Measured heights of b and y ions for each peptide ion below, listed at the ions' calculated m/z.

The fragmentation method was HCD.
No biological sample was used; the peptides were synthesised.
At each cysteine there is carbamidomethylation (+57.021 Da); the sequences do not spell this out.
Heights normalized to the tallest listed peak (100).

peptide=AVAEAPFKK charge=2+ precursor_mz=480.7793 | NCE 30
889.514 2 y8
790.446 100 y7
719.409 19 y6
590.366 24 y5
519.329 24 y4
445.261 10 y8++
442.230 1 b5
422.276 2 y3
395.727 21 y7++
371.193 4 b4
295.687 1 y5++
275.208 5 y2
242.150 8 b3
171.113 39 b2
147.113 7 y1

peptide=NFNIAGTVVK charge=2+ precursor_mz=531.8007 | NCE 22
948.551 3 y9
916.489 2 b9
801.483 100 y8
687.440 31 y7
574.356 71 y6
560.283 6 b5
503.319 25 y5
489.246 20 b4
474.779 15 y9++
446.297 2 y4
376.162 24 b3
345.250 2 y3
262.119 71 b2
246.181 4 y2
147.113 8 y1

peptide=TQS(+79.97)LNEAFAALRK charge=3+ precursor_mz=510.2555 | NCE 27
1019.563 1 y9
971.387 2 b8
905.520 7 y8
824.319 15 b7
776.478 17 y7
753.281 33 b6
714.356 3 y12++
705.441 83 y6
650.326 100 y11++
624.239 11 b5
566.827 36 y10++
558.372 100 y5
487.335 57 y4
453.264 5 y8++
416.298 17 y3
397.112 4 b3
388.742 12 y7++
353.224 27 y6++
303.214 6 y2
279.690 23 y5++
244.171 5 y4++
230.114 48 b2
147.113 5 y1

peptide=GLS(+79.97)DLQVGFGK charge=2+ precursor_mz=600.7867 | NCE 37
863.462 21 y8
748.435 22 y7
635.351 22 y6
507.293 49 y5
408.224 100 y4
351.203 32 y3
204.134 68 y2
171.113 28 b2
147.113 57 y1

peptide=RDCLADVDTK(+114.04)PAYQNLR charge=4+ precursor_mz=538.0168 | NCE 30
1103.596 2 y8
1046.457 2 b9
945.409 3 b8
861.458 100 y7
830.383 4 b7
767.386 3 y12++
764.405 8 y6
731.314 65 b6
728.846 2 b12++
709.873 3 y11++
693.368 14 y5
660.339 8 y10++
644.801 1 b10++
616.287 20 b5
602.825 6 y9++
552.301 19 y8++
545.250 40 b4
530.305 20 y4
432.166 37 b3
431.233 11 y7++
402.246 12 y3
366.161 2 b6++
347.188 1 y5++
308.647 5 b5++
288.203 2 y2
273.129 3 b4++
272.135 3 b2
265.656 1 y4++
216.587 4 b3++
175.119 4 y1

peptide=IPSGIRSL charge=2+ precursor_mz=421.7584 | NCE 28
729.425 33 y7
711.415 1 b7
632.373 47 y6
545.341 13 y5
488.319 1 y4
375.235 1 y3
365.216 100 y7++
356.211 3 b7++
211.144 4 b2
132.102 1 y1